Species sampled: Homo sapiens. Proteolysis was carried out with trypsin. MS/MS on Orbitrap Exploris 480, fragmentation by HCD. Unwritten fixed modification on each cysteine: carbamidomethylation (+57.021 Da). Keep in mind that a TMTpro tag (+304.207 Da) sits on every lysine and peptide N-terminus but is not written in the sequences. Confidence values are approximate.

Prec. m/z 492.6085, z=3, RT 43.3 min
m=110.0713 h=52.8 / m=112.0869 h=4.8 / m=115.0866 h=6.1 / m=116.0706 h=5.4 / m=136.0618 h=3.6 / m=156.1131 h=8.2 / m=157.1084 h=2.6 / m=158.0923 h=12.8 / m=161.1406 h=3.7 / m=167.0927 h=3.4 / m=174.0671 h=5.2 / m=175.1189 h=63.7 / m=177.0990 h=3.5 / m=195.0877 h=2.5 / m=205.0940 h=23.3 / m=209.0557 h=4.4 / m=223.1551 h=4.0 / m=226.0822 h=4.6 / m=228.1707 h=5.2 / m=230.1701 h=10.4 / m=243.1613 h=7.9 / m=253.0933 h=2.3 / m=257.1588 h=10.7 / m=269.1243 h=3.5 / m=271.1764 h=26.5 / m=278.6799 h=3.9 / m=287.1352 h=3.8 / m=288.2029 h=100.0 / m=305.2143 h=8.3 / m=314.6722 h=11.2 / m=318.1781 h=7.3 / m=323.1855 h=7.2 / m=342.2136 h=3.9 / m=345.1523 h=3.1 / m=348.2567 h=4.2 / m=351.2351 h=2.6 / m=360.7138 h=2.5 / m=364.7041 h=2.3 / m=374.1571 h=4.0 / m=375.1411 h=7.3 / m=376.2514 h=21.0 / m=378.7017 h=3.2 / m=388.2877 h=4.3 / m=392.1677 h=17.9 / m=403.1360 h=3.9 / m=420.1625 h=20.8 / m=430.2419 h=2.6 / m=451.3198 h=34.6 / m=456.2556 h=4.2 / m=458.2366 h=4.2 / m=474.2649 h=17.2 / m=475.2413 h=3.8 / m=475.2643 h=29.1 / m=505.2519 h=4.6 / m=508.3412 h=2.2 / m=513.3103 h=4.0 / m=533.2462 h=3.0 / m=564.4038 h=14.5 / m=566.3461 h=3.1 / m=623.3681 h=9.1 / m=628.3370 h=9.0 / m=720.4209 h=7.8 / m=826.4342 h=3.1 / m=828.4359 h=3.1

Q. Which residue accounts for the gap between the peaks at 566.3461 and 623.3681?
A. Here the gap is 57.0220, a match for glycine (G) with its residue mass of 57.0215.

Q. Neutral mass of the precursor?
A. 1474.804 Da, the result of (m/z minus 1.00728) times 3.

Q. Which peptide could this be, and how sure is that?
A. {"AHDQPGDK": 0.99}

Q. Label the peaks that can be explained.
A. 110.07 (imm H), 257.16 (b2^2+), 305.21 (tag ion), 314.67 (b3^2+), 348.26 (a1), 360.71 (y4^2+), 376.25 (b1), 378.70 (b4^2+), 451.32 (y1), 513.31 (b2), 566.35 (y2), 623.37 (y3), 628.34 (b3), 720.42 (y4)

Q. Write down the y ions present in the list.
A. y1, y2, y3 and y4.

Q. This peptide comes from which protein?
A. Fatty acid desaturase 3 (FADS3, Q9Y5Q0), residues 30 to 37.

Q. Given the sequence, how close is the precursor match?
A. Theoretical m/z = 492.6081, thus error = +0.8 ppm.